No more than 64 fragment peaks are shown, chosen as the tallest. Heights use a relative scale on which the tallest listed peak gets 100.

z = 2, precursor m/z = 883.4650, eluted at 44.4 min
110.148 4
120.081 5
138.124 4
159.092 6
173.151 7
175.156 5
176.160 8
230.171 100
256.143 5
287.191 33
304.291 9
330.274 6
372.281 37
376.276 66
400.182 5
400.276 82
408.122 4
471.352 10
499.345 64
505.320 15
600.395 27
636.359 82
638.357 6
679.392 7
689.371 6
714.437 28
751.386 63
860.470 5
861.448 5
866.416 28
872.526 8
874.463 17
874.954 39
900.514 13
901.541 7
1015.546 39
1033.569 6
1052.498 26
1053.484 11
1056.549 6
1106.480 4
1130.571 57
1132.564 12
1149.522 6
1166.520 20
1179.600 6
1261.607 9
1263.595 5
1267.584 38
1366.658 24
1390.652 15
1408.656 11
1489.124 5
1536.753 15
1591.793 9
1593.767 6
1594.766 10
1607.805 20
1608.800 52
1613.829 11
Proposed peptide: [TMT6plex]-GIVTNWDDMEK[TMT6plex]
Probability: 99%
Molecular formula: C72[13C]8H126N16[15N]2O24S
Share of listed intensity explained: 77%
Termini: one end was not made by the enzyme
Identified fragments:
| m/z | ion |
|---|---|
| 159.092 | imm. W |
| 230.171 | tag ion |
| 287.191 | b1 |
| 372.281 | a2 |
| 376.276 | y1 |
| 400.276 | b2 |
| 471.352 | a3 |
| 499.345 | b3 |
| 505.320 | y2 |
| 600.395 | b4 |
| 636.359 | y3 |
| 714.437 | b5 |
| 751.386 | y4 |
| 866.416 | y5 |
| 872.526 | a6 |
| 874.463 | prec-H2O++ |
| 874.954 | prec-NH3++ |
| 900.514 | b6 |
| 1015.546 | b7 |
| 1052.498 | y6 |
| 1130.571 | b8 |
| 1149.522 | y7-NH3 |
| 1166.520 | y7 |
| 1261.607 | b9 |
| 1267.584 | y8 |
| 1366.658 | y9 |
| 1390.652 | b10 |

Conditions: The sample was taken from Rattus norvegicus. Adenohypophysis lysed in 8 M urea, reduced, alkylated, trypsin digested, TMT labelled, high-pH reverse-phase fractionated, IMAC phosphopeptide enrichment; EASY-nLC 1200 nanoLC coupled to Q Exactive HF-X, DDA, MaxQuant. The sample: material: adenohypophysis; multiplexed conditions: negative control and GnRH (gonadorelin) treated. Proteins were digested with trypsin. Precursor fragmentation: HCD.